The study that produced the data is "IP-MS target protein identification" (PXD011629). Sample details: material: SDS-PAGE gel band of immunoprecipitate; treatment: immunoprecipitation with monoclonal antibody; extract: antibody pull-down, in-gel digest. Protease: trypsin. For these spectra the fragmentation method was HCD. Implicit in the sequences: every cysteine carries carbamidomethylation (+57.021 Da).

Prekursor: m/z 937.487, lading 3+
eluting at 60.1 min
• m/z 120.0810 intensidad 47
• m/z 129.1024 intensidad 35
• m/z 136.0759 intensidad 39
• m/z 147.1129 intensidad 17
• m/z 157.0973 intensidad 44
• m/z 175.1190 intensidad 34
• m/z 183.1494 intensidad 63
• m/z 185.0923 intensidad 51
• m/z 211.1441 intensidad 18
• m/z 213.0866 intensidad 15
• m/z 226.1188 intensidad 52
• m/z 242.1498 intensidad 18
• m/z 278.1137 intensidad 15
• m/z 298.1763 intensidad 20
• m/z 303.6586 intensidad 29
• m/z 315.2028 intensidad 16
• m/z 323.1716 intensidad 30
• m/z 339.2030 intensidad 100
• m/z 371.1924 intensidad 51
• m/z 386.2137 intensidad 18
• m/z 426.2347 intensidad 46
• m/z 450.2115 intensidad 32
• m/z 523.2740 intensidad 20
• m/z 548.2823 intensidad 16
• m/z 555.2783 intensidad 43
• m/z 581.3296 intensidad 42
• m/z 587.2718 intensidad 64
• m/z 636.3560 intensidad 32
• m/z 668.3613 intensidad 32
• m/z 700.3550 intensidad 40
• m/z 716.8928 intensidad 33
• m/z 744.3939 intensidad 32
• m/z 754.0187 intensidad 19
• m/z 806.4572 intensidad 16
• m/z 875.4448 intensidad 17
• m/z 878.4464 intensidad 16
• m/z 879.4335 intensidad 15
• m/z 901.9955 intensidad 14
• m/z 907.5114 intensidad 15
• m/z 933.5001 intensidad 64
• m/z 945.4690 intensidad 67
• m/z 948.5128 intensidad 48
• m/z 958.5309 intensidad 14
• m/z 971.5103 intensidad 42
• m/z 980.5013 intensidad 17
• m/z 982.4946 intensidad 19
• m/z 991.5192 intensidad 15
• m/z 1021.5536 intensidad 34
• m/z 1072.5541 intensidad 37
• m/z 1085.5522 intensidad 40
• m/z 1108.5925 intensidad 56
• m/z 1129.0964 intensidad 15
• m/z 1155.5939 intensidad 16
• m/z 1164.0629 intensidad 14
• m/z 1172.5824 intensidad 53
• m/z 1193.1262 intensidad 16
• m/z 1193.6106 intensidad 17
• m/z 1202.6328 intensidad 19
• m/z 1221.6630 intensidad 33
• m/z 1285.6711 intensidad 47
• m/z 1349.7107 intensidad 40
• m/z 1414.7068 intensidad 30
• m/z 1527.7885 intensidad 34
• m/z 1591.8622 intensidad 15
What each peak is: 175.12: y1+ +R; 450.21: y3+ +QM(ox); 587.27: y4+ +H; 700.36: y5+ +L; 971.51: y8+ +TAV; 1085.55: y9+ +N; 1172.58: y10+ +S; 1285.67: y11+ +L; 1414.71: y12+ +E; 1527.79: y13+ +L; 933.50: y16++ +PIQ; 1193.13: y20++; 185.09: b2+ +SP; 298.18: b3+ +L; 426.23: b4+ +Q; 555.28: b5+ +E; 668.36: b6+ +L; 945.47: b8+ +YN; 1155.59: b10+ +PI; 386.21: y3-CH4SO+; 523.27: y4-CH4SO+; 636.36: y5-CH4SO+; 907.51: y8-CH4SO+; 1021.55: y9-CH4SO+; 1108.59: y10-CH4SO+; 1221.66: y11-CH4SO+; 1591.86: y14-CH4SO+; 157.10: a2+; 183.15: internal-PL-CO; 211.14: internal-PL; 242.15: internal-LQ; 278.11: internal-YN; 339.20: internal-PLQ; 371.19: internal-LQE; 581.33: internal-PLQEL; 744.39: internal-PLQELY; 136.08: Y immonium
Rank 1: SPLQELYNPIQLELSNTAVLHQM(ox)R - confident, 99%
Calculated mass: 2809.4433 Da | Backbone bonds with an ion: 17 of 23 | Species: Homo sapiens | Order taken from the database: S1-P2, Y7-N8, P9-I10, T17-V19, Q22-M23